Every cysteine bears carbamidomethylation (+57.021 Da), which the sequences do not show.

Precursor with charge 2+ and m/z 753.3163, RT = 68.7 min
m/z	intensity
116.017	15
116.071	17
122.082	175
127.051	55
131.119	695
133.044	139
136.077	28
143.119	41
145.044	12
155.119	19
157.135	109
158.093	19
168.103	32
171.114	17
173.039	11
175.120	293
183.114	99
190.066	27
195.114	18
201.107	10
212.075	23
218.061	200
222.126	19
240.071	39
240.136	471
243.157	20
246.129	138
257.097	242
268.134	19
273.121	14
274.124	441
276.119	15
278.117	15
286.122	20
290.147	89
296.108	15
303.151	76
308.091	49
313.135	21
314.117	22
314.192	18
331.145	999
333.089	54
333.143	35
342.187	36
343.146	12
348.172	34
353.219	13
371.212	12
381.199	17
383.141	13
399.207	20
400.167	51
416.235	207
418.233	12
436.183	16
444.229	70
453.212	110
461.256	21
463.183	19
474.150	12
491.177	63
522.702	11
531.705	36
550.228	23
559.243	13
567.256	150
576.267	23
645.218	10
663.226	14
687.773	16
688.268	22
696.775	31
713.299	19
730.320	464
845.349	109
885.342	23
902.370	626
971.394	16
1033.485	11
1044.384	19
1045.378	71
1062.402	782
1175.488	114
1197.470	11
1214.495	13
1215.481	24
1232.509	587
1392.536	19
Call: LCGLCGDYNYDR
Conf.: medium, 65%
Runners-up: LCGICGDYNYDR [very low, 30%]
The sequence fits with Ile and with Leu.
Measured neutral mass: 1504.618 Da
Ion assignments, assuming the first: b3 = 331.145; y8 = 1062.402; y7 = 902.370; y10 = 1232.509; y5 = 730.320; b2 = 274.124; y1 = 175.120; a4 = 416.235; int(CG) = 218.061; y4 = 567.256; Imm-C(cam) = 133.044; a2 = 246.129; y9 = 1175.488; y3 = 453.212; y6 = 845.349; y2 = 290.147; a3 = 303.151; y8-NH3 = 1045.378; b4 = 444.229; int(CGLC) = 491.177; int(CGD) = 333.089; int(GL-CO) = 143.119; y8++ = 531.705; y11++ = 696.775; Imm-Y = 136.077; int(CG-CO) = 190.066; y10-NH3 = 1215.481; y4-NH3 = 550.228; y7-NH3 = 885.342; b3-H2O = 313.135; y11 = 1392.536; y8-H2O = 1044.384; y1-NH3 = 158.093; y5-NH3 = 713.299; int(GL) = 171.114; y3-NH3 = 436.183; y11-H2O++ = 687.773; int(YN) = 278.117; y2-NH3 = 273.121; y10-H2O = 1214.495; y8-H2O++ = 522.702

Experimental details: Organisms in this study: Ixodes scapularis and Oryctolagus cuniculus. The sample: extract: urea protein extract, trypsin digest. Proteins were proteolysed with trypsin. The experiment used Q Exactive HF as its mass spectrometer.